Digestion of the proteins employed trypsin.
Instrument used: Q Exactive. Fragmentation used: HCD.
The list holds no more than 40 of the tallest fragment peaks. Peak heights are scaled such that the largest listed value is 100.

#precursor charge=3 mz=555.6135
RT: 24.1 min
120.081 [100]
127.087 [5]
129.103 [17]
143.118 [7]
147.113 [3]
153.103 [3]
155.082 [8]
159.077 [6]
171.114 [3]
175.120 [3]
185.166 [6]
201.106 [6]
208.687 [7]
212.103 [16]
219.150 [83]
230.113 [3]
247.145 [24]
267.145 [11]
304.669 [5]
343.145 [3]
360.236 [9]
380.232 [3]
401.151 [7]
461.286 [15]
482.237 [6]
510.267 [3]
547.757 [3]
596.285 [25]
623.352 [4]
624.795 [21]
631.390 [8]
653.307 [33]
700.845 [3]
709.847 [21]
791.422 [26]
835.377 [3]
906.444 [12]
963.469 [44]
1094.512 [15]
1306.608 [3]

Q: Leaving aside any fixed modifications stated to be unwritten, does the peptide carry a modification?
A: Yes, list carbamidomethylation on C10.

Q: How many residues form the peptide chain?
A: 16 residues in total.

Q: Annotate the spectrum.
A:
mz,ion
147.113,y(1) +K
360.236,y(3) +GR
461.286,y(4) +T
631.390,y(6) +GL
791.422,y(7) +C[Carbamidomethyl]
906.444,y(8) +D
963.469,y(9) +G
482.237,y(9)^2
1094.512,y(10) +M
547.757,y(10)^2
596.285,y(11)^2 +P
624.795,y(12)^2 +G
653.307,y(13)^2 +G
709.847,y(14)^2 +I
247.145,b(2) +FV
129.103,y(1)-H2O
700.845,y(14)-H2O^2
219.150,a(2)
127.087,GP-CO internal
143.118,IG-CO internal
155.082,GP internal
159.077,TG internal
171.114,IG internal
212.103,GGP internal
343.145,GGPM internal
401.151,PMGD internal
120.081,F immonium

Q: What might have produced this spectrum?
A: FVIGGPMGDC[Carbamidomethyl]GLTGRK (99%)

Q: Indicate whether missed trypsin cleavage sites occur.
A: The number of missed sites is 1: after R15.